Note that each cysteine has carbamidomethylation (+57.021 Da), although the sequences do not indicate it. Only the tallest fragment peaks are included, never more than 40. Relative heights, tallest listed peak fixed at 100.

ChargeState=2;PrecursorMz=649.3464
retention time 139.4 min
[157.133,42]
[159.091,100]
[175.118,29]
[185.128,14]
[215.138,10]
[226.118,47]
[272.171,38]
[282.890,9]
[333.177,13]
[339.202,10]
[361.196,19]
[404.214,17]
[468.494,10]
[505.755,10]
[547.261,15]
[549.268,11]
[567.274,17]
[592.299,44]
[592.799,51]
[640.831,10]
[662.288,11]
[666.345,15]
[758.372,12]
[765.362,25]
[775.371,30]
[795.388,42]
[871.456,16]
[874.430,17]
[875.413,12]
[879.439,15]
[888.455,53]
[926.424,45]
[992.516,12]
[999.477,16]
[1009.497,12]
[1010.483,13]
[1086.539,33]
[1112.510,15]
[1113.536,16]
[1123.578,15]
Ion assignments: [(175.118, "y1"), (361.196, "y2"), (547.261, "y4"), (662.288, "y5"), (775.371, "y6"), (888.455, "y7"), (185.128, "b2"), (1123.578, "b10"), (157.133, "a2"), (640.831, "precursor-NH3(2+)"), (339.202, "int IPQ"), (159.091, "immonium W")]
Ranking:
- AIPQLIDGEWR - very high, 99%
Modifications: none
Monoisotopic mass: 1296.6826 Da
Explained intensity: 37%
Bonds covered: 7 of 10

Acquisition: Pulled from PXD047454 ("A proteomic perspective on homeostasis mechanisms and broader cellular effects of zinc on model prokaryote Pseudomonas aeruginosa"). The specimen is from Pseudomonas aeruginosa PAO1. Conditions of this sample: material: cells; medium: M9 minimal medium; time: 16 h (mid-log phase). Proteolytic enzyme: trypsin. Spectra from Q Exactive.